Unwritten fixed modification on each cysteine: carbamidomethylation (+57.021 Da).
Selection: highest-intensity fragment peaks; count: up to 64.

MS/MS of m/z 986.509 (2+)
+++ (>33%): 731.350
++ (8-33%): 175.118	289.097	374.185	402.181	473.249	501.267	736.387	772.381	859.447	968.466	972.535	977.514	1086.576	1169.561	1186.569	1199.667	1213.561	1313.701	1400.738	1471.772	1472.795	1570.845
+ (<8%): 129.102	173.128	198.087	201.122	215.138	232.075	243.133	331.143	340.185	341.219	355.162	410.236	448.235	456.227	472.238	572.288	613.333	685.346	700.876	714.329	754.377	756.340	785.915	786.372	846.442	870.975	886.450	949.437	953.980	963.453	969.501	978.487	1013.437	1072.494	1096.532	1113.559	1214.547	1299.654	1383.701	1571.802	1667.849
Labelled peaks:
- 175.118: y1+
- 448.235: y3+
- 731.350: y6+
- 859.447: y7+
- 972.535: y8+
- 1086.576: y9+
- 1199.667: y10+
- 1313.701: y11+
- 1400.738: y12+
- 700.876: y12++
- 1471.772: y13+
- 736.387: y13++
- 1570.845: y14+
- 785.915: y14++
- 870.975: y16++
- 232.075: b2+
- 289.097: b3+
- 402.181: b4+
- 572.288: b6+
- 886.450: b9+
- 1113.559: b11+
- 714.329: y6-NH3+
- 1383.701: y12-NH3+
- 756.340: b8-NH3+
- 1096.532: b11-NH3+
- 754.377: b15-NH3++
- 374.185: a4+
- 977.514: precursor-H2O++
- 331.143: int(CGL)
- 341.219: int(LNL)
First choice: ACGLVASNLNLKPGECLR (confidence 99%)
Mods: only the fixed ones
Calculated monoisotopic mass: 1971.0030 Da
Matched intensity: 65%
Order taken from the database: A1-C2, P13-E15, C16-L17

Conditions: Sample conditions: run type: standard. Ion dissociation was performed by HCD. The peptides are synthetic standards.